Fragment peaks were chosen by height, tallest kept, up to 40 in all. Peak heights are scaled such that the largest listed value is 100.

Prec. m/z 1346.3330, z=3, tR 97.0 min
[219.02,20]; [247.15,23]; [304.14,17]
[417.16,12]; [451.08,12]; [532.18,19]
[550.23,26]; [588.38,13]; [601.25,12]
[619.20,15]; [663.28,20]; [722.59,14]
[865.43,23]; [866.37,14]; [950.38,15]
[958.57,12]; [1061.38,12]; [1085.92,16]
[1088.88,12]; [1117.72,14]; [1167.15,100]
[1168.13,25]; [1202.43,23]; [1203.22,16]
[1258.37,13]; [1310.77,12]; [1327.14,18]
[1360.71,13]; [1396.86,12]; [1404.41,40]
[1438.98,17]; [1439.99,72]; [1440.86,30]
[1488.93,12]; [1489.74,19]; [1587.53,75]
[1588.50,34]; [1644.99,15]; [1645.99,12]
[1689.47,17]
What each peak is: 247.15 -> b2, 417.16 -> b4-H2O, 532.18 -> b5-H2O, 550.23 -> b5, 663.28 -> b6, 865.43 -> b8, 866.37 -> b8 M+1, 950.38 -> y8, 1061.38 -> b10, 1202.43 -> y23(2+), 1438.98 -> y28(2+), 1488.93 -> y29(2+), 1489.74 -> b15-NH3
Proposed sequence: VFTSDISDPVVASTSQAPGMNLSHSASSLSLQQAFSELK
Posterior probability: 90%
Elemental formula: C174H278N46O62S
Calculated mass: 4035.9735 Da
Mass error: +0.9 ppm
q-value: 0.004
Source protein: Serine/threonine-protein kinase WNK1 (Wnk1, P83741)
Organism: Mus musculus

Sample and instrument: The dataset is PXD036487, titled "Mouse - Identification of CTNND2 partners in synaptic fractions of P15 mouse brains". Sample organism: Mus musculus. Protease: trypsin. Mass spectrometer: Orbitrap Fusion. Fragmentation method: HCD. Fragment tolerance: 0.5 m/z.